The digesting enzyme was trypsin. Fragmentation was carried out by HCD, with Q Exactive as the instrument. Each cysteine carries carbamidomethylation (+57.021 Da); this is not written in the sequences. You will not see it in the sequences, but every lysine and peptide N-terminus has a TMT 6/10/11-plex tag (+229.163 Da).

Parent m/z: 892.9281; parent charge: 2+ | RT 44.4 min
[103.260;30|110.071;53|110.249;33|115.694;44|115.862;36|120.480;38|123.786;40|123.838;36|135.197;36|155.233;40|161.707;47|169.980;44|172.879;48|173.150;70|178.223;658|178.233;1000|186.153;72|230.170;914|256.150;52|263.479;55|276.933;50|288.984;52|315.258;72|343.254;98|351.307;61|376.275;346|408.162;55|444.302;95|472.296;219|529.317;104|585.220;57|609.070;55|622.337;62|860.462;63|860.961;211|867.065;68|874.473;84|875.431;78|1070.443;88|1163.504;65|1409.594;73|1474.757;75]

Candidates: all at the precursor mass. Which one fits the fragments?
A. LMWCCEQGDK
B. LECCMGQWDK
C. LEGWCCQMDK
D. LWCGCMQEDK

LEGWCCQMDK, option C. Matched b and y fragment ions: 3 for A, 4 for B, 9 for C and 3 for D.

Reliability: 99%
Explained peaks:
230.170 whole tag
376.275 y1
472.296 b2
529.317 b3
343.254 b1
444.302 a2
1070.443 y6
875.431 b5
1409.594 b9
315.258 a1
1163.504 b7
622.337 y3